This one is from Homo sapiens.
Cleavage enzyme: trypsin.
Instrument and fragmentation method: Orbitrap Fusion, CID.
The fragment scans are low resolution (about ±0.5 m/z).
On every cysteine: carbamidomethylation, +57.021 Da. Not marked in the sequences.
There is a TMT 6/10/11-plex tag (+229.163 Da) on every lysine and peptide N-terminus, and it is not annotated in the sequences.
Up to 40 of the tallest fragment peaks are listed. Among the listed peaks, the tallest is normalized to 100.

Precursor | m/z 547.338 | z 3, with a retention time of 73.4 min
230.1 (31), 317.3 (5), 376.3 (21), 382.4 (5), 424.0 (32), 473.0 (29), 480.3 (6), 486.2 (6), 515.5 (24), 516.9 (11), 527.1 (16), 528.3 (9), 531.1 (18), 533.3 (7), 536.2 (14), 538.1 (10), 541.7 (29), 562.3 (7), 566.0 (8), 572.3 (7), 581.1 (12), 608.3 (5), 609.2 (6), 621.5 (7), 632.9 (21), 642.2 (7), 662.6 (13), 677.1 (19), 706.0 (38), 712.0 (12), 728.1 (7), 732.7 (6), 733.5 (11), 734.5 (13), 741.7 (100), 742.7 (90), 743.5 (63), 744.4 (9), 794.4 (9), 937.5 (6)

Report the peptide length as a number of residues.
Number of residues: 8.

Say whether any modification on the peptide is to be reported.
No modification to report.

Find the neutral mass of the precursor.
From (m/z − 1.00728) × 3 we get 1638.992 Da.

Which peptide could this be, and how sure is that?
SYQGELKK (very strong)

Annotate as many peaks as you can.
376.3 (y1+), 733.5 (y2+), 424.0 (y3++), 516.9 (y5++), 581.1 (y6++), 662.6 (y7++), 317.3 (b1+), 480.3 (b2+), 608.3 (b3+), 794.4 (b5+), 632.9 (b7++), 541.7 (precursor-H2O+++)

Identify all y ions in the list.
y1, y2, y3, y5, y6 and y7.

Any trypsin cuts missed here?
Total missed: 1 (after K7).